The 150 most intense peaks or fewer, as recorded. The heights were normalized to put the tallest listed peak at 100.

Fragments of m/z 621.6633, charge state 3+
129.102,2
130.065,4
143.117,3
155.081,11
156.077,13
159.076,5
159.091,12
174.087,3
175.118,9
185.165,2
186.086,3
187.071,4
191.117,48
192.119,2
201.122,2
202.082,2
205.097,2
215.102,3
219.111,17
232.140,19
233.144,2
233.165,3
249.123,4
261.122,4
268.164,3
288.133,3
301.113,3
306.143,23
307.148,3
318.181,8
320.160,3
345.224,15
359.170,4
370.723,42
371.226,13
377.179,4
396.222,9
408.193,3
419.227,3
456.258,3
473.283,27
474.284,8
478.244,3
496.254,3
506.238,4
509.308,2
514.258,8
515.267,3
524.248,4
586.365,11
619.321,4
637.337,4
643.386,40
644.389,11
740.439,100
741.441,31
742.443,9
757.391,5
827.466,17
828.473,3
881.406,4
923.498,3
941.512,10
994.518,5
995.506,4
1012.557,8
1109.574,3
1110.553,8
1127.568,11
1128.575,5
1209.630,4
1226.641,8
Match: AFTGFIVDANSPGIQIGR [very strong]
Mods: none
Molecular formula: C84H131N23O25
Theoretical neutral mass: 1861.9686 Da
Explained intensity: 88%
Backbone bonds with an ion: 16 of 17
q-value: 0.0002
Precursor neutral mass: 1861.968 Da
Peak assignments: 155.081 internal PG | 159.076 internal TG | 174.087 internal NS-CO | 175.118 y1 | 186.086 internal AN | 187.071 internal DA | 191.117 a2 | 192.119 a2 isotope | 202.082 internal NS | 205.097 internal GF | 215.102 internal VD | 219.111 b2 | 232.140 y2 | 233.144 y2 isotope | 249.123 internal FT | 268.164 internal PGI | 288.133 internal FTG-H2O | 301.113 internal DAN | 306.143 internal FTG | 307.148 internal FTG isotope | 318.181 internal GFI | 320.160 b3 | 345.224 y3 | 359.170 b4-H2O | 370.723 y7++ | 371.226 y7++ isotope | 377.179 b4 | 396.222 internal PGIQ | 419.227 internal TGFI | 456.258 y4-NH3 | 473.283 y4 | 474.284 y4 isotope | 496.254 a5 | 506.238 b5-H2O | 509.308 internal PGIQI | 524.248 b5 | 586.365 y5 | 619.321 b6-H2O | 637.337 b6 | 643.386 y6 | 644.389 y6 isotope | 740.439 y7 | 741.441 y7 isotope | 742.443 y7 2nd isotope | 827.466 y8 | 828.473 y8 isotope | 923.498 y9-H2O | 941.512 y9 | 1012.557 y10 | 1109.574 y11-H2O | 1110.553 y11-NH3 | 1127.568 y11 | 1128.575 y11 isotope | 1209.630 y12-NH3 | 1226.641 y12

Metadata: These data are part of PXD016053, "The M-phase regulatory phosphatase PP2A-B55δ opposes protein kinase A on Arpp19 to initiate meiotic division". Sample: Xenopus laevis. Proteolysis was carried out with trypsin. The mass spectrometer used for acquisition was Q Exactive Plus.